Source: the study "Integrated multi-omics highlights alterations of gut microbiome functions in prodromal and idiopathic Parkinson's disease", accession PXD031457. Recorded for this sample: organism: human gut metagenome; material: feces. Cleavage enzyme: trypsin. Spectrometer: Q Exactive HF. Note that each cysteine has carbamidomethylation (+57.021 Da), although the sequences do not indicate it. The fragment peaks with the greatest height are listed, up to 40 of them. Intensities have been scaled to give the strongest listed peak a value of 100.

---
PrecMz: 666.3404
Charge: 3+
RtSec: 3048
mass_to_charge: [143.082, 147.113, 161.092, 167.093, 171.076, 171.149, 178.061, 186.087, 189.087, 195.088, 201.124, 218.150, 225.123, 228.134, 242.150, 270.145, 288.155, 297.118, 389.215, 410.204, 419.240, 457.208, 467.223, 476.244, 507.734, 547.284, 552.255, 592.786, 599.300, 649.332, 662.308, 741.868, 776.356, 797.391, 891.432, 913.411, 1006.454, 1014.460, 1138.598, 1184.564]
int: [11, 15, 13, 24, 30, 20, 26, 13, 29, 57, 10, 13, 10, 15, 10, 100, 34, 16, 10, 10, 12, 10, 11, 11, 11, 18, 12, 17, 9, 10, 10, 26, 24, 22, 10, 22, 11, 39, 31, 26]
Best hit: STVVQGGALGITHNDASGNAK
P(correct): 99%
Modified residues: none | Calculated mass: 1995.9974 Da | Share of listed intensity explained: 67% | Observed mass: 1995.999 Da
What each peak is:
270.145: b3-H2O
1014.460: y10
288.155: b3
171.076: b2-H2O
189.087: b2
1184.564: y12
741.868: y16^2+
776.356: y8
797.391: y17-NH3^2+
913.411: y9
547.284: y6
592.786: y12^2+
147.113: y1
228.134: internal VQ
161.092: a2
186.087: internal QG
218.150: y2
476.244: y5
507.734: y10^2+
201.124: y2-NH3
649.332: y13^2+
662.308: y7
457.208: y9^2+
242.150: internal GAL
389.215: y4